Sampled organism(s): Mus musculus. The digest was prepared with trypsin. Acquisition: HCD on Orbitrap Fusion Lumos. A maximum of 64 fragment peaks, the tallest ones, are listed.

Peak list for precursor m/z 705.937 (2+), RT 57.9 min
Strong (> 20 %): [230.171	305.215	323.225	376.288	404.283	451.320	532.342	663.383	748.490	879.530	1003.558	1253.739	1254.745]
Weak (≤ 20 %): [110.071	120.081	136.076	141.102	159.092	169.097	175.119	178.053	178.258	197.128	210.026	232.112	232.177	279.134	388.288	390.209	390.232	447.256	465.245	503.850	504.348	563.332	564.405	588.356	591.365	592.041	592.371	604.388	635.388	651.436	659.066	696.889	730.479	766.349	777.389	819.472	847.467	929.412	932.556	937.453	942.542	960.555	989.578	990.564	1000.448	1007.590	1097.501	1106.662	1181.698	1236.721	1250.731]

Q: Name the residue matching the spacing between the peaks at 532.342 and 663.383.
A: The step is 131.041; methionine (M) has residue mass 131.040 and matches it.

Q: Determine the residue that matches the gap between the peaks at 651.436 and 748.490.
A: The observed gap, 97.054, agrees with the residue mass of proline (P), 97.053.

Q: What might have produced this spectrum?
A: (tmtpro)-VQMPSLK(tmtpro)
Reliability: 99%
Not ruled out: -

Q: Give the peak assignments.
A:
| m/z | ion |
|---|---|
| 451.320 | y1 |
| 564.405 | y2 |
| 651.436 | y3 |
| 748.490 | y4 |
| 879.530 | y5 |
| 1007.590 | y6 |
| 404.283 | b1 |
| 532.342 | b2 |
| 663.383 | b3 |
| 847.467 | b5 |
| 960.555 | b6 |
| 730.479 | y4-H2O |
| 989.578 | y6-H2O |
| 990.564 | y6-NH3 |
| 942.542 | b6-H2O |
| 376.288 | a1 |
| 504.348 | a2 |
| 635.388 | a3 |
| 819.472 | a5 |
| 932.556 | a6 |
| 305.215 | tag ion |

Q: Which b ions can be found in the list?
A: b1, b2, b3, b5 and b6.

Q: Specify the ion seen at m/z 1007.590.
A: The peak at m/z 1007.590 comes from y6, that is, the last 6 residues (QMPSLK), charge 1+.